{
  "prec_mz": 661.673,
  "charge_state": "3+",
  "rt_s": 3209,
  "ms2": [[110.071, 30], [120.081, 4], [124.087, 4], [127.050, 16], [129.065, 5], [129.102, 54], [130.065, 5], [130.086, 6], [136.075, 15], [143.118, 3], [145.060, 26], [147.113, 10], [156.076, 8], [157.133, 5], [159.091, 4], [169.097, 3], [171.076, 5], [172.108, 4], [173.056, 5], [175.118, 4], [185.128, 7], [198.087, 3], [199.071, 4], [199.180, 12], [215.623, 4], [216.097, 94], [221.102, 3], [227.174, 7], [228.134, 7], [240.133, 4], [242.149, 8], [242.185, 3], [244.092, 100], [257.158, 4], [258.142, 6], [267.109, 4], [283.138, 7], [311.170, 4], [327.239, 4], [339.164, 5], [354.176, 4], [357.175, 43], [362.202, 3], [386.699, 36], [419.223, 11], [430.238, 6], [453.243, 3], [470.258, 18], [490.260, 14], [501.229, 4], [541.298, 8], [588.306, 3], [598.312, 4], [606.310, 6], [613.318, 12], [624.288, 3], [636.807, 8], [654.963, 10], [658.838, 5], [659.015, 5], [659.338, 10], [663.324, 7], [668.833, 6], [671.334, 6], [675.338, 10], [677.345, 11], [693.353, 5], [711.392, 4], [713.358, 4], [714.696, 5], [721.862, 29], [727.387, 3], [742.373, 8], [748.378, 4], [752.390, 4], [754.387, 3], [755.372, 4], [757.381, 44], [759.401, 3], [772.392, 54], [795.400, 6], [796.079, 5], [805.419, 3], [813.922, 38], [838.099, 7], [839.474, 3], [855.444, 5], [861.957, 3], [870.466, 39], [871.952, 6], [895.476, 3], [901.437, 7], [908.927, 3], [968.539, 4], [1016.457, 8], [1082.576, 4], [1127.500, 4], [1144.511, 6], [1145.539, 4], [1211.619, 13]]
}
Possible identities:
#1 (+57.02)-DALLAGLKQDEPGQAGSQK - medium
#2 D(+57.02)ALLAGLKQDEPGQAGSQK - very low
These differ only in where the modification sits.
Protein: AT-rich interactive domain-containing protein 2 (ARID2, Q68CP9)
Protein positions: 1694-1712
Fragment assignments for the leading candidate: int. AG 129.07, y1-H2O 129.10, y1-NH3 130.09, a1 145.06, y1 147.11, int. AL-CO 157.13, b1 173.06, int. AL 185.13, int. LL-CO 199.18, a2 216.10, int. LL 227.17, int. LAG 242.15, int. LK 242.19, b2 244.09, y2-H2O 257.16, y2-NH3 258.14, int. PGQ 283.14, b3-H2O 339.16, int. PGQA 354.18, b3 357.18, y3 362.20, y8 2+ 386.70, y4 419.22, b4 470.26, y5 490.26, int. KQDE 501.23, b5 541.30, b6 598.31, b11 2+ 606.31, y12 2+ 636.81, y7 675.34, y13 2+ 693.35, b7 711.39, y14-NH3 2+ 713.36, y14 2+ 721.86, y15-H2O 2+ 748.38, y8-H2O 754.39, y8-NH3 755.37, y15 2+ 757.38, y8 772.39, y16-NH3 2+ 805.42, y16 2+ 813.92, y17-NH3 2+ 861.96, y17 2+ 870.47, y9 901.44, y10 1016.46, b10 1082.58, y11-NH3 1127.50, y11 1144.51, b11 1211.62

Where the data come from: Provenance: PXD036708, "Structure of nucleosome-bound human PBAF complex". The sample under study is from Homo sapiens. Sample conditions: strain: Expi293F; material: purified recombinant PBAF complex bound to acetylated nucleosome; treatment: DSS cross-linking with ADP-BeF3. Proteins were digested with trypsin. Peptides were fragmented with HCD and the spectra were recorded on Q Exactive.